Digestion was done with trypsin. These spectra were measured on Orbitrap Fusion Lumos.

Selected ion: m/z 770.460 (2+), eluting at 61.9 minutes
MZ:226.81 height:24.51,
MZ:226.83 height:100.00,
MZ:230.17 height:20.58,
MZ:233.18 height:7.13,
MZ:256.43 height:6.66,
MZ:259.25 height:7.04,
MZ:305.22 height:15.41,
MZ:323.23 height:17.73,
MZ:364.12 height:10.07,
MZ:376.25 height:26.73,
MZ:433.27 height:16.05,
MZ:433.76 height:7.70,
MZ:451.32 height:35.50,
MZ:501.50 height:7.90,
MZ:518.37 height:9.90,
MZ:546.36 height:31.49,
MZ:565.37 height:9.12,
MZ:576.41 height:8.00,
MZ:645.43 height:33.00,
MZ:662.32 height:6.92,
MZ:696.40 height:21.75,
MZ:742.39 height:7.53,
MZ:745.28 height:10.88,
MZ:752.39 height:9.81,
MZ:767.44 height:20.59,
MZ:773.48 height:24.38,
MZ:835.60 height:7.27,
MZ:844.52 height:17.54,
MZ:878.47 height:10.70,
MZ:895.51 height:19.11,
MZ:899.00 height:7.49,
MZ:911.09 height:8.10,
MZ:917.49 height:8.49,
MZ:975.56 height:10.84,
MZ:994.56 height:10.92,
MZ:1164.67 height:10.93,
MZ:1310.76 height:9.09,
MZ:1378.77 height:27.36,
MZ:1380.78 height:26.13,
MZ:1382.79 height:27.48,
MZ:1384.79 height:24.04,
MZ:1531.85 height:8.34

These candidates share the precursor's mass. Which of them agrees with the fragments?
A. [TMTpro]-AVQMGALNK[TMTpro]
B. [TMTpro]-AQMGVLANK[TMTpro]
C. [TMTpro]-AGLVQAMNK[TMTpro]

C; [TMTpro]-AGLVQAMNK[TMTpro]. Matched b and y ion counts: 5 for A, 5 for B and 14 for C.

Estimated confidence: very high, 99%
Matched peaks:
y1 451.32
b4 645.43
b3 546.36
b1 376.25
b5 773.48
y3 696.40
y4 767.44
y5 895.51
b6 844.52
b2 433.27
intact tag 305.22
y8 1164.67
y6 994.56
b7 975.56
y5-NH3 878.47
a3 518.37
y2 565.37